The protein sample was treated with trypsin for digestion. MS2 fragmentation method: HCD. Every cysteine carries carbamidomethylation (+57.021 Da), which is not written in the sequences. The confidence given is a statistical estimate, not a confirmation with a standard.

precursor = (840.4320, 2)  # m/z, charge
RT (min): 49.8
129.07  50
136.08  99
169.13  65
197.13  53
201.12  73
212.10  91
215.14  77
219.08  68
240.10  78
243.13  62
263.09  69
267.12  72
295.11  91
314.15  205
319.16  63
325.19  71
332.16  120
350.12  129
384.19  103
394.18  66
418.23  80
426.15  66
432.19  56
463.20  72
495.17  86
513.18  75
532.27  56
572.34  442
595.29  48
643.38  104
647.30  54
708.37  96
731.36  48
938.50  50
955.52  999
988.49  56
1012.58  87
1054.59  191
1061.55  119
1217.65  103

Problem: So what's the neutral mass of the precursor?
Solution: 1678.849 Da, calculated as (m/z − 1.00728) × 2.

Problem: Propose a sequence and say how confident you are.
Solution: {"LSMMYVPSQAPNITK": 0.99}

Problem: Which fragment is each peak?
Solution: 572.34 y5 | 643.38 y6 | 955.52 y9 | 1054.59 y10 | 1217.65 y11 | 201.12 b2 | 332.16 b3 | 463.20 b4 | 938.50 y9-NH3 | 731.36 y13-H2O(2+) | 314.15 b3-H2O | 169.13 int. VP-CO | 197.13 int. VP | 212.10 int. PN | 215.14 int. IT | 219.08 int. SM | 263.09 int. MM | 267.12 int. MY-CO | 295.11 int. MY | 325.19 int. PNI | 350.12 int. SMM | 384.19 int. PSQA | 394.18 int. MYV | 426.15 int. MMY | 513.18 int. SMMY | 136.08 imm. Y

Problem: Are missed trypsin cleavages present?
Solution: Zero missed sites.

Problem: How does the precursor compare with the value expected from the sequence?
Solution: From the calculated m/z, 840.4284, an error of +4.3 ppm follows.

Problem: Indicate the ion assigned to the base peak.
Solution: At m/z 955.52: y9, corresponding to the last 9 residues (PSQAPNITK), charge 1+.